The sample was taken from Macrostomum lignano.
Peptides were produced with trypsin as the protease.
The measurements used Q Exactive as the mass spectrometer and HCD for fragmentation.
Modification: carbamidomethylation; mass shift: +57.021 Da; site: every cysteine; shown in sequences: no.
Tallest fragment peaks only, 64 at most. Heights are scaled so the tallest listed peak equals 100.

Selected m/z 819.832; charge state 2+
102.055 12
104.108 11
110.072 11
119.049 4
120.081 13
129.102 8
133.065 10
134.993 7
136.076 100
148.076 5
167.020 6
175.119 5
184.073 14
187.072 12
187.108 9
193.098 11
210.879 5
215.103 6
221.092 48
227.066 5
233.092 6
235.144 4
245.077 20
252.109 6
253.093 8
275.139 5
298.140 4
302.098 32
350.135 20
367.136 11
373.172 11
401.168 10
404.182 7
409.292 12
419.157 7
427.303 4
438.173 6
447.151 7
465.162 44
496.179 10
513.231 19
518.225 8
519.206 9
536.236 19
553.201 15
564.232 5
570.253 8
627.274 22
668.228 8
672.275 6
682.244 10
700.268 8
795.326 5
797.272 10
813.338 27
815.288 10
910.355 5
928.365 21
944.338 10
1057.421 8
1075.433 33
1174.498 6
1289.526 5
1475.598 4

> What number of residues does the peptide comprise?
15 amino acid residues.

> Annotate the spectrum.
{"imm(E)": 102.055, "imm(H)": 110.072, "imm(F)": 120.081, "imm(Y)": 136.076, "int. GE": 187.072, "int. DV-CO": 187.108, "a2+": 193.098, "int. DV": 215.103, "b2+": 221.092, "int. ED-H2O": 227.066, "int. ED": 245.077, "int. GGH": 252.109, "int. HD": 253.093, "int. GED": 302.098, "b3+": 350.135, "int. GGHD": 367.136, "int. GEDV": 401.168, "b4-H2O+": 447.151, "b4+": 465.162, "y4+": 513.231, "a5+": 536.236, "b5+": 564.232, "y5+": 570.253, "y6+": 627.274, "y8-H2O+": 795.326, "y8+": 813.338, "y9-H2O+": 910.355, "y9+": 928.365, "y10-H2O+": 1057.421, "y10+": 1075.433, "y11+": 1174.498, "y12+": 1289.526, "y14+": 1475.598}

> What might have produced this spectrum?
YGEDVFDGEGGHDEL - very strong, 99%

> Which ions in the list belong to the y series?
y4, y5, y6, y8, y9, y10, y11, y12 and y14.

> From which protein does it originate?
EF-hand domain-containing protein (BOX15_Mlig031539g2, A0A267GKA7), residues 380 to 394 (not unique: other genes encoding it, 1).

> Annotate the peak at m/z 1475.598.
Assignment for m/z 1475.598: y14+, i.e. the last 14 residues (GEDVFDGEGGHDEL), charge 1+.